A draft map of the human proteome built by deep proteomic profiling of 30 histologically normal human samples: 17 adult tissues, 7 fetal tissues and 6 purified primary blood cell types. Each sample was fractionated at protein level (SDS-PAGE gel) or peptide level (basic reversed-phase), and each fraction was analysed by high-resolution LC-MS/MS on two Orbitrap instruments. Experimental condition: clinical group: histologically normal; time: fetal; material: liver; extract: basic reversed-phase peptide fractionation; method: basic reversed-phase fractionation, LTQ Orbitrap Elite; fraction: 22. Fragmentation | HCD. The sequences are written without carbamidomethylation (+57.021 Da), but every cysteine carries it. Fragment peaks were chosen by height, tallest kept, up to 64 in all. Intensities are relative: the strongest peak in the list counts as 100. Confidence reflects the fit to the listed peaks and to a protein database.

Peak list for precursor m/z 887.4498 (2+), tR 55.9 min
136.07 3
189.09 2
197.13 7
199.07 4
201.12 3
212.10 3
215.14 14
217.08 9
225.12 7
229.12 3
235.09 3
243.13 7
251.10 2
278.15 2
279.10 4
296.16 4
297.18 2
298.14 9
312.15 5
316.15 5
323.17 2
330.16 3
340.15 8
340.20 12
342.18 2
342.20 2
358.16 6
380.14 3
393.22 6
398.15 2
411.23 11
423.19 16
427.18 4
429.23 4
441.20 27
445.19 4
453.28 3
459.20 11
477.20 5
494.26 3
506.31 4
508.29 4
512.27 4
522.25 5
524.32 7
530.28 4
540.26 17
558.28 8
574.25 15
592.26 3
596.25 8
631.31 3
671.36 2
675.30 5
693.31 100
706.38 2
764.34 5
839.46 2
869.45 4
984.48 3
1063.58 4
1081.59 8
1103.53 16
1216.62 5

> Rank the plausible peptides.
EIDTVLPNKAPPTYDT
Match probability: 0.99

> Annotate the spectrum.
136.07 (imm. Y), 201.12 (int(TV)), 212.10 (int(PN)), 215.14 (a2), 217.08 (y2-H2O), 225.12 (b2-H2O), 229.12 (int(ID)), 235.09 (y2), 243.13 (b2), 251.10 (int(YD-CO)), 278.15 (int(PPT-H2O)), 279.10 (int(YD)), 296.16 (int(PPT)), 298.14 (int(DTV-H2O)), 316.15 (int(DTV)), 330.16 (a3), 340.15 (b3-H2O), 340.20 (int(PNK)), 358.16 (b3), 380.14 (y3-H2O), 398.15 (y3), 411.23 (int(PNKA)), 429.23 (int(IDTV)), 441.20 (b4-H2O), 453.28 (int(LPNK)), 459.20 (b4), 477.20 (int(PTYD)), 508.29 (int(PNKAP)), 530.28 (a5), 540.26 (b5-H2O), 558.28 (b5), 574.25 (int(PPTYD)), 596.25 (y5), 671.36 (b6), 675.30 (y6-H2O), 693.31 (y6), 764.34 (y7), 1063.58 (b10-H2O), 1081.59 (b10), 1103.53 (y10), 1216.62 (y11)

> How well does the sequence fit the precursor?
Theoretical m/z = 887.4489, thus error = +1.0 ppm.

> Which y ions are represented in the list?
y2, y3, y5, y6, y7, y10 and y11.

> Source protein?
Cytochrome P450 3A7 (CYP3A7, P24462), residues 334 to 349.